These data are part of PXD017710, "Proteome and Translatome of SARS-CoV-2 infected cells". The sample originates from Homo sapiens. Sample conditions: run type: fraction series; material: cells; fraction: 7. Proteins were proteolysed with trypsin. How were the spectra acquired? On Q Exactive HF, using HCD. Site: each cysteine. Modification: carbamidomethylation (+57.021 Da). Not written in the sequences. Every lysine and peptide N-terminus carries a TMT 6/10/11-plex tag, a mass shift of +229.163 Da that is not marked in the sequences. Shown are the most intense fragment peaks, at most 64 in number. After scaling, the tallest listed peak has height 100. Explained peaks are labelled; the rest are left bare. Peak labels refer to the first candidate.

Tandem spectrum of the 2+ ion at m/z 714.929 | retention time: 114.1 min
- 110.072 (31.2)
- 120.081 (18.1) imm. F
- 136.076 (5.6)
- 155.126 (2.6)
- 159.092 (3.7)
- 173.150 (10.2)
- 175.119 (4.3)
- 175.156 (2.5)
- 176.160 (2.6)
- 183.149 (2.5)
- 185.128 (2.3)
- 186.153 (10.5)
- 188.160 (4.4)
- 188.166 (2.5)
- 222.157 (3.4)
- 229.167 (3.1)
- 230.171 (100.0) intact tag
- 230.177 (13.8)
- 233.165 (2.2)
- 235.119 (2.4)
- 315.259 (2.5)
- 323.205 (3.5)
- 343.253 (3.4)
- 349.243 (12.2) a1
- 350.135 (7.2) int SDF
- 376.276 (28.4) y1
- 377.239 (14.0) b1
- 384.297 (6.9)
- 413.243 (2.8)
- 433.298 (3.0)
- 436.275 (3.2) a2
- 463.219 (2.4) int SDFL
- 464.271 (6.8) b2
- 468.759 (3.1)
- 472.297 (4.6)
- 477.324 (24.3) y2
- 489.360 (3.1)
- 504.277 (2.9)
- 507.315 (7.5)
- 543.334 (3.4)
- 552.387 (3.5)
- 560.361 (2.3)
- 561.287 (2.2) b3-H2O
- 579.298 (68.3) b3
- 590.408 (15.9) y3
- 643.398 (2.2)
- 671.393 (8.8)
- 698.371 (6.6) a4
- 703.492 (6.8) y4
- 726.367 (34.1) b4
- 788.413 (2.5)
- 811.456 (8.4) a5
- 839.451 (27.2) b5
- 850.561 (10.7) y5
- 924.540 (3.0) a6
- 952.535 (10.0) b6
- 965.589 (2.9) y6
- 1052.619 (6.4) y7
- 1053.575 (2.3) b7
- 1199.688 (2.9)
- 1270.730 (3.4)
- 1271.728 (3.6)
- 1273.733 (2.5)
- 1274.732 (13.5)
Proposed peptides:
#1 FSDFLLTK	high
Mods: only the fixed ones
Molecular formula: C63[13C]8H111N11[15N]2O17
Theoretical neutral mass: 1427.8430 Da
Intensity explained: 68%
Bond coverage: 7 of 7
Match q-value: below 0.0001
Precursor neutral mass: 1427.843 Da